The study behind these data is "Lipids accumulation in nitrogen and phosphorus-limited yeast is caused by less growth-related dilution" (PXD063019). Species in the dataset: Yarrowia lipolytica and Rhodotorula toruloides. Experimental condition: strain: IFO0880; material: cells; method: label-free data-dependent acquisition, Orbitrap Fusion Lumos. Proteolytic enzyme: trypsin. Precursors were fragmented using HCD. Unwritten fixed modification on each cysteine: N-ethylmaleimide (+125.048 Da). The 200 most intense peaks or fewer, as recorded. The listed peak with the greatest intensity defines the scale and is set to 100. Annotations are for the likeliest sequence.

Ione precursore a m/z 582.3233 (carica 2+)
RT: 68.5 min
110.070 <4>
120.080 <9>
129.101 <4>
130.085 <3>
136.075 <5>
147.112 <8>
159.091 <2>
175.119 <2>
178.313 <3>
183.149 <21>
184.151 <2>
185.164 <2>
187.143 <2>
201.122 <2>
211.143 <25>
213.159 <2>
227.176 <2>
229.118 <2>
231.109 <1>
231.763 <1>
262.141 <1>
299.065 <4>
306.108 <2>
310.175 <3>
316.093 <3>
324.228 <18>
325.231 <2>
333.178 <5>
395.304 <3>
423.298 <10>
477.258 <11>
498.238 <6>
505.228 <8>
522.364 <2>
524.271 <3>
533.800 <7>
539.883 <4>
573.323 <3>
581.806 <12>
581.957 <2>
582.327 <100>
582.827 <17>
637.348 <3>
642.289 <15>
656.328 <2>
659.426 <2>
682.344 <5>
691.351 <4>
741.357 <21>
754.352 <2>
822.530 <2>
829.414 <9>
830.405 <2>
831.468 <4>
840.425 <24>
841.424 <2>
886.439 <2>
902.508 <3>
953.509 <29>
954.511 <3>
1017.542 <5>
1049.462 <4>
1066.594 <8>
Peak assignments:
y1 +K 147.11
y2 +D 262.14
y3 +A 333.18
y5 +GD 505.23
y6 +H 642.29
y7 +V 741.36
y8 +V 840.43
y9 +L 953.51
y9^2 477.26
y10 +L 1066.59
y10^2 533.80
b2 +PL 211.14
b3 +L 324.23
b4 +V 423.30
b5 +V 522.36
b6 +H 659.43
b8 +GD 831.47
b9 +A 902.51
b10 +D 1017.54
y1-18 129.10
y1-17 130.09
a2 183.15
a4 395.30
prec-18^2 573.32
prec^2 582.33
int LV-28 185.16
int LV 213.16
int LL 227.18
imm. H 110.07
a2 isotope 184.15
b3 isotope 325.23
prec^2 isotope 582.83
y8 isotope 841.42
y9 isotope 954.51
Possible identities:
1. PLLVVHGDADK (prob. 0.99)
Elemental formula: C52H86N14O16 | Precursor error: -2.2 ppm | Intensity explained: 79% | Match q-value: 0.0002 | Measured neutral mass: 1162.632 Da | Cleavage: one end was not made by the enzyme